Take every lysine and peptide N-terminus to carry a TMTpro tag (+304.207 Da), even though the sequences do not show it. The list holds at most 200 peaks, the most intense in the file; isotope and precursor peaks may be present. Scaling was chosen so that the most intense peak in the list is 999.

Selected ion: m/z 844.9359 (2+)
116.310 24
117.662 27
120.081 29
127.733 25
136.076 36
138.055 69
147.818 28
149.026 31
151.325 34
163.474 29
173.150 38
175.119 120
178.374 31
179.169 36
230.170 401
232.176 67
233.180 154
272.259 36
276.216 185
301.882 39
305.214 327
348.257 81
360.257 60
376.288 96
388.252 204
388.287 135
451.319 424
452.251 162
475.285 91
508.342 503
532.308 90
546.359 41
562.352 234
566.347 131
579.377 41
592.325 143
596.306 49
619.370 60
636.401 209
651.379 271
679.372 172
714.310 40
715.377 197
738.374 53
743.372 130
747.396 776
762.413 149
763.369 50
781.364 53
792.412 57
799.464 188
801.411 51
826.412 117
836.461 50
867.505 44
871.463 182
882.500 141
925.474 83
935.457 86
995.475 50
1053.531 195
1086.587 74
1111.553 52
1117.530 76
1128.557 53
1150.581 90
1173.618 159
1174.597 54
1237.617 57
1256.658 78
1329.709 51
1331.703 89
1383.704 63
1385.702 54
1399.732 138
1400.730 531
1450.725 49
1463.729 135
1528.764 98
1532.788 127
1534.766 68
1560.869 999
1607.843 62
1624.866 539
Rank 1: M(+15.99)SGFM(+15.99)YQGK, secure, 99%
Formula: C62[13C]14H119N13[15N]4O21S2
Monoisotopic mass: 1687.8559 Da
Bonds covered: 8 of 8
Source protein: Rho guanine nucleotide exchange factor 6 (Arhgef6, Q8K4I3)
Residues: 486-494
Precursor neutral mass: 1687.857 Da
Order not fixed by the main ion series: none
Assignments: 120.081 immonium F, 136.076 immonium Y, 305.214 tag ion, 451.319 y1, 452.251 b1, 475.285 b2-CH4SO, 508.342 y2, 532.308 b3-CH4SO, 596.306 b3, 619.370 y3-NH3, 636.401 y3, 679.372 b4-CH4SO, 715.377 a4, 743.372 b4, 799.464 y4, 826.412 b5-CH4SO, 882.500 y5-CH4SO, 1086.587 y7-CH4SO, 1117.530 b7-CH4SO, 1150.581 y7, 1173.618 y8-CH4SO, 1237.617 y8

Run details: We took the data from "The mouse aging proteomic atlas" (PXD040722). Sample from Mus musculus. Sample details: strain: C57BL/6J; genotype: wild type; mixed in run: ages 6, 15, 24 and 30 months. Protease for the digest: trypsin. The data come from Orbitrap Fusion Lumos.